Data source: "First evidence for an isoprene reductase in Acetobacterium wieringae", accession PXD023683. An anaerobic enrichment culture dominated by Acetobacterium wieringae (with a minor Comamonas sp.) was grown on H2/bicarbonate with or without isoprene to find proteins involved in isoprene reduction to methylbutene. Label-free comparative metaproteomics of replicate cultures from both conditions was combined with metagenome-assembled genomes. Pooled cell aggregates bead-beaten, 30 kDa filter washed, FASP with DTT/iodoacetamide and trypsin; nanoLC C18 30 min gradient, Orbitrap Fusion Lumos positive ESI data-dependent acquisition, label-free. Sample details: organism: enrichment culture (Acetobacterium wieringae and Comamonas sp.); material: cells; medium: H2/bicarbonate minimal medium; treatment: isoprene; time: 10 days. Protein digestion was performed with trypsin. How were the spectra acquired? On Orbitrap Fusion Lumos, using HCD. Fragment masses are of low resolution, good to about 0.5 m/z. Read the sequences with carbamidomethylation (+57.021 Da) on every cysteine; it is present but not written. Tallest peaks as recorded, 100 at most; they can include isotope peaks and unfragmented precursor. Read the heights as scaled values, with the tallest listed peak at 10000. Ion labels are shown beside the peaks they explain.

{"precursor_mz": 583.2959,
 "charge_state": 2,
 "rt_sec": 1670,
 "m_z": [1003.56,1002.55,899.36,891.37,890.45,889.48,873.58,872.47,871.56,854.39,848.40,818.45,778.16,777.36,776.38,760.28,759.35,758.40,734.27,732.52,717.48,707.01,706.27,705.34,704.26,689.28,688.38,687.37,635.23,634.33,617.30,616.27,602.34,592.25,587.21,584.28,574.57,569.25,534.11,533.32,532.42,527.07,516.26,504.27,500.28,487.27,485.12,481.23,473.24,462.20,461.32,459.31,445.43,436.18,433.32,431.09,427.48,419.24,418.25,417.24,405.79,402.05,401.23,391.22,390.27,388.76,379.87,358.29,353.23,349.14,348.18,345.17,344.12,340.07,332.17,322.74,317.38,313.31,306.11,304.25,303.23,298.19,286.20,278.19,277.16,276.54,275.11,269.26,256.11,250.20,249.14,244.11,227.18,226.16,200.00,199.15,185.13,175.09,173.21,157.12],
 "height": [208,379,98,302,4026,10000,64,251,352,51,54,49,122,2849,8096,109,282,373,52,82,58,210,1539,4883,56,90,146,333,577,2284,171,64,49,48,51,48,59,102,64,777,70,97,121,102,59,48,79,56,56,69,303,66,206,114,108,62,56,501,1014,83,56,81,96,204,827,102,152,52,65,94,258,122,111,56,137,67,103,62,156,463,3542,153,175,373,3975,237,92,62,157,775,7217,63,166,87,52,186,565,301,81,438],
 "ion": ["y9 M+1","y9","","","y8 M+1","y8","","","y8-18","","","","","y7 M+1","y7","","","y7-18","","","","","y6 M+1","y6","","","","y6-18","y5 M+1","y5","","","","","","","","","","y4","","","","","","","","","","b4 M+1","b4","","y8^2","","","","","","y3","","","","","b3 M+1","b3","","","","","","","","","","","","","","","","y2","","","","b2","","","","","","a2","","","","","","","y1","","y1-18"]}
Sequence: YIIAATDDQR [very high, 99%]
Calculated mass: 1164.5775 Da
Matched intensity: 85%
Cleavages seen: 9 of 9
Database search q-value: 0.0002